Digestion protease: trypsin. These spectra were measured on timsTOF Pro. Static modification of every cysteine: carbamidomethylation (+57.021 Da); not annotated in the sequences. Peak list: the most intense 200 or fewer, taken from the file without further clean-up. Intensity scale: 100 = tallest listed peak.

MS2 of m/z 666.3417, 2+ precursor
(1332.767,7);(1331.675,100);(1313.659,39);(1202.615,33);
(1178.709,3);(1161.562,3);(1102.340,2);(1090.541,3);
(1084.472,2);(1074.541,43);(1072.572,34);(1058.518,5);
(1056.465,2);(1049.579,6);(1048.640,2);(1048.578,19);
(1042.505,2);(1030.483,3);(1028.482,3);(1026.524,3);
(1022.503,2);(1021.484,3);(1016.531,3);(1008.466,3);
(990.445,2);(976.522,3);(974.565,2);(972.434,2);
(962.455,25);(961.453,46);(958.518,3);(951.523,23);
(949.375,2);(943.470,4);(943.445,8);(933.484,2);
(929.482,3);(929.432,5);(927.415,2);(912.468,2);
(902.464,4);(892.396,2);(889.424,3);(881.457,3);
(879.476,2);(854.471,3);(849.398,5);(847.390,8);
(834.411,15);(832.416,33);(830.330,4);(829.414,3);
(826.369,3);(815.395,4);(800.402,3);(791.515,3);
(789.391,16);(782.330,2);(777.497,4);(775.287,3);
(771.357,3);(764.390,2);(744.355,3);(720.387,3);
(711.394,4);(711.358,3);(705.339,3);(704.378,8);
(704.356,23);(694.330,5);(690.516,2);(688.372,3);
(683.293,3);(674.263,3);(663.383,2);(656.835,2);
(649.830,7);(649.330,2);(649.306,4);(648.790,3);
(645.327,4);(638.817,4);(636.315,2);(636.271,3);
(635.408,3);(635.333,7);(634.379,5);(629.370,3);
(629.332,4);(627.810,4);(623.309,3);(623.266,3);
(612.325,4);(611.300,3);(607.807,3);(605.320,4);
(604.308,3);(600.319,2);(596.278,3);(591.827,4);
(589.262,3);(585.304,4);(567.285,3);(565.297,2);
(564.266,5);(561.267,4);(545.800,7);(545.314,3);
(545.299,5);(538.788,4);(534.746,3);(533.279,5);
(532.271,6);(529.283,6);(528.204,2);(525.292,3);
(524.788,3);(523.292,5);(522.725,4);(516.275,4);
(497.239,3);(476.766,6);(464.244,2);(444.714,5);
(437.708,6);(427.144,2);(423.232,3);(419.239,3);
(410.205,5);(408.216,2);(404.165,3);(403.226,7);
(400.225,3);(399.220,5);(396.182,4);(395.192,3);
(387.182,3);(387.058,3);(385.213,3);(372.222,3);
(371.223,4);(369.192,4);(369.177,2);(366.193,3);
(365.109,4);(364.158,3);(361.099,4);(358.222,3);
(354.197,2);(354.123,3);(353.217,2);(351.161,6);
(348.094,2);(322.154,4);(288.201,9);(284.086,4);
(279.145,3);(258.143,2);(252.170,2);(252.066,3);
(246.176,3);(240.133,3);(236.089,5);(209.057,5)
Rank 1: EKLEQTAEDLR
Reliability: 0.99
Chemical formula: C55H94N16O22
Share of listed intensity explained: 37%
Bonds covered: 8 of 10
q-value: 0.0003
Order not shown by the fragments: T6-A7, L10-R11
Peaks accounted for: 240.133 -> b2-H2O; 258.143 -> b2; 288.201 -> y2; 353.217 -> b3-H2O; 354.197 -> b3-NH3; 371.223 -> b3; 385.213 -> y3-H2O; 403.226 -> y3; 532.271 -> y4; 585.304 -> y5-H2O; 611.300 -> b5-NH3; 704.356 -> y6; 711.358 -> b6-H2O; 800.402 -> b7; 815.395 -> y7-NH3; 832.416 -> y7; 943.445 -> y8-H2O; 961.453 -> y8; 962.455 -> y8+i; 1074.541 -> y9; 1202.615 -> y10; 1331.675 -> prec